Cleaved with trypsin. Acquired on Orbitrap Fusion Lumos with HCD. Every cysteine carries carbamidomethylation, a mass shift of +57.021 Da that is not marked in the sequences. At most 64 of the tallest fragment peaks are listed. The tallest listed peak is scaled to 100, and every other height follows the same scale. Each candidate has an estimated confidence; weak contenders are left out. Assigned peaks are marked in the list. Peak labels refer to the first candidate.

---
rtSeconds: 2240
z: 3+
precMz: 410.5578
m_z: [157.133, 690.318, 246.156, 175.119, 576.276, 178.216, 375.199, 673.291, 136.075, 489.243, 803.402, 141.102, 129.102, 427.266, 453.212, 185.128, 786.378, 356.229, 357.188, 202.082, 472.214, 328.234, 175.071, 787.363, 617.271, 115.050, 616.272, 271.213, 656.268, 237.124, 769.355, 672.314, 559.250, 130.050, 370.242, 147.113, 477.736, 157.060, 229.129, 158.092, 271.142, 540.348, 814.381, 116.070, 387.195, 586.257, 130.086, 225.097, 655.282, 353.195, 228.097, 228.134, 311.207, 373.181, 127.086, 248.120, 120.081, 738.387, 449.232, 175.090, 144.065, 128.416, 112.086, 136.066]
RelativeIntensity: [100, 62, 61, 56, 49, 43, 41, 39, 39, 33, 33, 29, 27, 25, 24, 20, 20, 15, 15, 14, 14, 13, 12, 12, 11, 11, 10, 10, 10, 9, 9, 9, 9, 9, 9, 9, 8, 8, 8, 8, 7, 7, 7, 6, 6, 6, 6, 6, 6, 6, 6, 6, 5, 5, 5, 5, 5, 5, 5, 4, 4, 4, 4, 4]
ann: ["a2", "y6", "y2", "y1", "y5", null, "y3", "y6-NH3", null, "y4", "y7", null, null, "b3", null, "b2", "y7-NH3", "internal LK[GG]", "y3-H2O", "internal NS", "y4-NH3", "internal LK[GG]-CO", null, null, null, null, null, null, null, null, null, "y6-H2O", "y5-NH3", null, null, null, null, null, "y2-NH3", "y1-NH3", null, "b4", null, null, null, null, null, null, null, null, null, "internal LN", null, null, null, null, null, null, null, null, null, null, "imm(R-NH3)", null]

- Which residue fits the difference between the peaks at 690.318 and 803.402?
  The residue mass of leucine or isoleucine (L/I) is 113.084, which matches the gap of 113.084.

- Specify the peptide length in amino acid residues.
  The peptide has 10 residues.

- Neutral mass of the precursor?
  The m/z less the proton mass (1.00728), all multiplied by 3, is 1228.652 Da.

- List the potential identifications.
  ALK[GG]LNSNEAR, probability 99%

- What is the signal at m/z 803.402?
  The signal at m/z 803.402 is annotated y7: the last 7 residues (LNSNEAR), charge 1+.

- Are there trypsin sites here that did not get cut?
  The peptide contains none.

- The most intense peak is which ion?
  m/z 157.133 is labelled a2, which refers to the first 2 residues (AL), charge 1+, minus CO.

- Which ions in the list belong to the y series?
  y1, y2, y3, y4, y5, y6 and y7.